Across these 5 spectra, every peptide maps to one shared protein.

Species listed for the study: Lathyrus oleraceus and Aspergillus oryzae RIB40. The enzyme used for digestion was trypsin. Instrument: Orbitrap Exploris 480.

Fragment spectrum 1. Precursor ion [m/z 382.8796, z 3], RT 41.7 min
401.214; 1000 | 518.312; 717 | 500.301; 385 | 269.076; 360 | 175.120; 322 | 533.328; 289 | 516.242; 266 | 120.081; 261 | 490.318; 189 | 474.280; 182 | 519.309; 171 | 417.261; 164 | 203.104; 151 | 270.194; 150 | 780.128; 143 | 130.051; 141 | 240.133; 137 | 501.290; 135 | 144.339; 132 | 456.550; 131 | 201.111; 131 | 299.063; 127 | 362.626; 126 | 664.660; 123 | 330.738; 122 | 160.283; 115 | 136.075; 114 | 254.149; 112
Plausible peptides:
1) RIFTIDPER - confident
Marked peaks:
401.214: y3
518.312: b4
500.301: b4-H2O
175.120: y1
516.242: y4
120.081: immonium F
490.318: a4
417.261: b3
270.194: b2
501.290: b4-NH3
201.111: y3++

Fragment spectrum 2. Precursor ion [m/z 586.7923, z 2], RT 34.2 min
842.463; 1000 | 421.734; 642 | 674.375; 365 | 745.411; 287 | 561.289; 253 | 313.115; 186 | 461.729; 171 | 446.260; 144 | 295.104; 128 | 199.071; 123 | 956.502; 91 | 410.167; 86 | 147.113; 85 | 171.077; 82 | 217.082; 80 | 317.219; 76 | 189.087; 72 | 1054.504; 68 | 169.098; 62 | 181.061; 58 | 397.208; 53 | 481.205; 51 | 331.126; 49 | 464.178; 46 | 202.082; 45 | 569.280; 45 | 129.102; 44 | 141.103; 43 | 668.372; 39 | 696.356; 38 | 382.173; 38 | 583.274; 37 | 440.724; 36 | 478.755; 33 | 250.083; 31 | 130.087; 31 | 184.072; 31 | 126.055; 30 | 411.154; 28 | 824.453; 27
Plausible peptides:
1) ESNPALDEGLK - confident
Marked peaks:
842.463: y8
421.734: y8++
674.375: y6
745.411: y7
561.289: y5
313.115: b3-H2O
446.260: y4
199.071: b2-H2O
956.502: y9
410.167: b4-H2O
147.113: y1
217.082: b2
317.219: y3
189.087: a2
169.098: PA internal
397.208: PALD internal
481.205: b5-H2O
331.126: b3
202.082: SN internal
129.102: y1-H2O
141.103: PA-CO internal
583.274: PALDEG internal
478.755: y9++
130.087: y1-NH3
184.072: SN-H2O internal
411.154: b4-NH3
824.453: y8-H2O

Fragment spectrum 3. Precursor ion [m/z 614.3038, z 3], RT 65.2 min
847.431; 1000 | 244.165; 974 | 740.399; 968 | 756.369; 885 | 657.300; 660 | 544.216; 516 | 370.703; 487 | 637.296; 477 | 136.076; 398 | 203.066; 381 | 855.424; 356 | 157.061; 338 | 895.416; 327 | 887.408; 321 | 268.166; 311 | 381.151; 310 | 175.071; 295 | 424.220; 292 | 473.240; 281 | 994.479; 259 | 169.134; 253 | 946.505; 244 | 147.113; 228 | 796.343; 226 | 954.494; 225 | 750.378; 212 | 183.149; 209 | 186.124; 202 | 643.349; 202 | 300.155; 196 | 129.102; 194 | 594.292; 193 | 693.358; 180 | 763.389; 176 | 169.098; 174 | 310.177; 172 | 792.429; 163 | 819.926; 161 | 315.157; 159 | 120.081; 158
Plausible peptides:
1) DQHYIVMVDPAVYYK - confident
Marked peaks:
740.399: y6
756.369: b6
657.300: b5
544.216: b4
370.703: y6++
136.076: immonium Y
855.424: y7
887.408: b7
268.166: PAV internal
381.151: b3
473.240: y3
147.113: y1
954.494: y8
643.349: y5
129.102: y1-H2O
594.292: PAVYY internal
169.098: PA internal
310.177: y2

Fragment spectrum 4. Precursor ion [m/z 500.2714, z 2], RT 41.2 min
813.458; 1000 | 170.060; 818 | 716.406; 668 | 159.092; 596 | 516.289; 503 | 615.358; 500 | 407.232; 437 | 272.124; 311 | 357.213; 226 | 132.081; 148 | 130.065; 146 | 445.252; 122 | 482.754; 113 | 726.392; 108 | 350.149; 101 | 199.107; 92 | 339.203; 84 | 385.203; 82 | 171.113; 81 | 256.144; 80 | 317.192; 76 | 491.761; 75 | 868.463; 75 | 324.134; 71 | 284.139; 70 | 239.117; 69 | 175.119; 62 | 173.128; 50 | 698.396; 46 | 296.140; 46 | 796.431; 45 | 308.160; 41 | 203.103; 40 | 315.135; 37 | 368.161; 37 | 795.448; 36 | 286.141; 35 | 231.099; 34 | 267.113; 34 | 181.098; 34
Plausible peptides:
1) WPTVAQAAR - confident
Marked peaks:
813.458: y8
716.406: y7
159.092: immonium W
516.289: y5
615.358: y6
407.232: y8++
445.252: y4
199.107: PT internal
171.113: VA internal
256.144: a2
317.192: y3
491.761: prec-NH3++
284.139: b2
175.119: y1
698.396: y7-H2O
796.431: y8-NH3
795.448: y8-H2O
181.098: PT-H2O internal

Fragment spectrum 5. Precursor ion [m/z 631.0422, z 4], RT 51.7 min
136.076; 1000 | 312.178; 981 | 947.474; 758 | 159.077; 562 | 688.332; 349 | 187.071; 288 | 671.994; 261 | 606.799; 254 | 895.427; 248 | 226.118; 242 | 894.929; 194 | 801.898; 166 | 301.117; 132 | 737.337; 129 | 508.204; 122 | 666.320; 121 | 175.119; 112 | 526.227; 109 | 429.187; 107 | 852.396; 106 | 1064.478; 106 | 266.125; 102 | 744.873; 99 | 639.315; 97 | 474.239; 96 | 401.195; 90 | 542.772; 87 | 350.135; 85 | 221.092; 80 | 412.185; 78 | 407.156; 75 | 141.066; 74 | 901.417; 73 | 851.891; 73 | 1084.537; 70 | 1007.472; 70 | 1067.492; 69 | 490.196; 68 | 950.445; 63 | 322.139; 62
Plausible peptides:
1) DAYGTPQGENLYGAHPIYFDHR - confident
Marked peaks:
136.076: immonium Y
312.178: y2
947.474: y7
159.077: a2
688.332: y11++
187.071: b2
671.994: y17+++
606.799: y10++
895.427: y15++ isotope
226.118: PQ internal
894.929: y15++
801.898: y13++
301.117: GEN internal
737.337: y5
508.204: b5
175.119: y1
526.227: PQGEN internal
429.187: YGAH internal
266.125: GAH internal
744.873: y12++
639.315: PQGENL internal
474.239: y7++
542.772: y8++
350.135: b3
221.092: YG internal
412.185: PQGE internal
407.156: b4
1084.537: y8
490.196: b5-H2O
950.445: y16-NH3++
322.139: a3

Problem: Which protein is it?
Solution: DNA, SC038 (AO090038000471, Q2U2F8, Aspergillus oryzae).

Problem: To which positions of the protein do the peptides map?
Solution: DAYGTPQGENLYGAHPIYFDHR (200-221), RIFTIDPER (332-340), DQHYIVMVDPAVYYK (357-371), ESNPALDEGLK (372-382), WPTVAQAAR (714-722).

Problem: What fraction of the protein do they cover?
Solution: The peptides cover 66 of the 963 residues, i.e. 7%.